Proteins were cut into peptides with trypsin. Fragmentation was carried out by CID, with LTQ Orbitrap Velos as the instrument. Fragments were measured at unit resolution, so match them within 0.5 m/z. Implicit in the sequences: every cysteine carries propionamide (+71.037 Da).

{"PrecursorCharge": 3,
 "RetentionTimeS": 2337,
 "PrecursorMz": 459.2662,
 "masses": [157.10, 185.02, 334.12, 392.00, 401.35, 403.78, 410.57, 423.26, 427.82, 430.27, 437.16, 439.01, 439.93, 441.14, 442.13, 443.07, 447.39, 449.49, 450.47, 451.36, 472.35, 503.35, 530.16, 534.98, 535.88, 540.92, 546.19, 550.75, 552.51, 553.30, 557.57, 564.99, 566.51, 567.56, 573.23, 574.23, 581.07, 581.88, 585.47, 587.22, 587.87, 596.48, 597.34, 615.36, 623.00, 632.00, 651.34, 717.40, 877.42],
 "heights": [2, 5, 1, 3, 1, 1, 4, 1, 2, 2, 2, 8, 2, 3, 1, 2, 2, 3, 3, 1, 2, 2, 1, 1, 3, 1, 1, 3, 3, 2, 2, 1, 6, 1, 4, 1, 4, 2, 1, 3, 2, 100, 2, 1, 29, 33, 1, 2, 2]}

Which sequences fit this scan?
IASVKPVEEYLK [99%]

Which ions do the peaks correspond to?
157.10 [a2+], 185.02 [b2+], 430.27 [y7-H2O++], 439.01 [y7++], 503.35 [y8++], 552.51 [y4+], 596.48 [b6+ or y10++], 623.00 [y11-H2O++], 632.00 [y11++]